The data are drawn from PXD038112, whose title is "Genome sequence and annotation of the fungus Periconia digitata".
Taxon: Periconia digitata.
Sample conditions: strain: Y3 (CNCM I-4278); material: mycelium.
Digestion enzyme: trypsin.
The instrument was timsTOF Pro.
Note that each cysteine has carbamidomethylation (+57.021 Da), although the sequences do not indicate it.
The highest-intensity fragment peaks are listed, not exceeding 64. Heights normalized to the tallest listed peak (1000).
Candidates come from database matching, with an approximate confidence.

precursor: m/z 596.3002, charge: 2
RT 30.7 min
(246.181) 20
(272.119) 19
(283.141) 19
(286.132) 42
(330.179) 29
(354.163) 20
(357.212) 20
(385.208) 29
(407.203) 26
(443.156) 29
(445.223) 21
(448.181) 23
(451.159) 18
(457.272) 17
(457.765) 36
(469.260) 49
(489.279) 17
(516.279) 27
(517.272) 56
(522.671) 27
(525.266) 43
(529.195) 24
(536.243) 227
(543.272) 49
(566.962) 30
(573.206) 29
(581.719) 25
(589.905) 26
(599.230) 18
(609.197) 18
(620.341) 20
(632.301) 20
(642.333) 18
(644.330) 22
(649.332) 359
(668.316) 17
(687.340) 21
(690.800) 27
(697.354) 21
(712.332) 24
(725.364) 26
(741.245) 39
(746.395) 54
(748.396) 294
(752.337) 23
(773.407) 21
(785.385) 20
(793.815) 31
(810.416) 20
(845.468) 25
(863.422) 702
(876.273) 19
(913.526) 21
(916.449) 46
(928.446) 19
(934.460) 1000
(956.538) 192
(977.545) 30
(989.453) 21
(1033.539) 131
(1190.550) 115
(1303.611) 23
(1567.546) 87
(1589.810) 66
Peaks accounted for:
y3 +MTR	407.203
y4 +E	536.243
y5 +L	649.332
y6 +V	748.396
y7 +D	863.422
y8 +A	934.460
y9 +V	1033.539
y9²⁺	517.272
b6	543.272
b8 +LE	785.385
b9 +M	916.449
y5-NH3	632.301
b6-H2O	525.266
int(VADV)	385.208
Best hit: SAVADVLEMTR
Probability: 99%
Backbone bonds with an ion: 8 of 10
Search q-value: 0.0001
Measured neutral mass: 1190.586 Da
Residues the ladder does not order: S1-A2, T10-R11